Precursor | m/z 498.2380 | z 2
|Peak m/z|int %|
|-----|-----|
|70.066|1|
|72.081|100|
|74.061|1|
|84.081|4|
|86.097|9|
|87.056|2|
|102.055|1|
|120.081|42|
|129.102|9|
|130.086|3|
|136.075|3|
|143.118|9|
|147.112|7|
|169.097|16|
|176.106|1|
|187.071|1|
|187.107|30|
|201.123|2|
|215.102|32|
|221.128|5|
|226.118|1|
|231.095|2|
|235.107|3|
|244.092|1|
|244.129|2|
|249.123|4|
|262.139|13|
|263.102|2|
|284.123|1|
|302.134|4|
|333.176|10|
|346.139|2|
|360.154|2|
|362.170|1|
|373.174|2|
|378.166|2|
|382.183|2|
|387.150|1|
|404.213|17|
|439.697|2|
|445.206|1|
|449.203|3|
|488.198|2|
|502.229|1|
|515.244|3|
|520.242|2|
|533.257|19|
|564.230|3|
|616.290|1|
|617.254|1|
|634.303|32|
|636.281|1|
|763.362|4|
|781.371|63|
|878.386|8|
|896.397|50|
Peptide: VDFTEAADK
Confidence: 0.99
Competing matches: n/a
Formula: C43H66N10O17
Share of listed intensity explained: 89%
Bond coverage: 8 of 8
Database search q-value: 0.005
Observed mass: 994.461 Da
Specificity: one end was not made by the enzyme
Marked peaks: 72.081 (immonium V), 74.061 (immonium T), 84.081 (immonium K-17), 102.055 (immonium E), 120.081 (immonium F), 129.102 (y(1)-18), 130.086 (y(1)-17), 147.112 (y(1)), 187.071 (internal-AD), 187.107 (a(2)), 215.102 (b(2)), 221.128 (internal-FT-28), 235.107 (internal-DF-28), 244.129 (y(2)-18), 249.123 (internal-FT), 262.139 (y(2)), 263.102 (internal-DF), 284.123 (internal-TEA-18), 302.134 (internal-TEA), 333.176 (y(3)), 360.154 (internal-FTE-18), 362.170 (b(3)), 378.166 (internal-FTE), 382.183 (y(7)-18^2), 387.150 (internal-EAAD), 404.213 (y(4)), 439.697 (y(8)-18^2), 445.206 (b(4)-18), 449.203 (internal-FTEA), 515.244 (y(5)-18), 533.257 (y(5)), 616.290 (y(6)-18), 634.303 (y(6)), 763.362 (y(7)-18), 781.371 (y(7)), 878.386 (y(8)-18), 896.397 (y(8))

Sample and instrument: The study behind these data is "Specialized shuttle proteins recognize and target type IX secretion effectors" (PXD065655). The sample was taken from Flavobacterium johnsoniae. The digesting enzyme was trypsin. The instrument used was Q Exactive Plus. Multiply charged fragments may be listed at their singly charged m/z, since the data were charge-deconvoluted.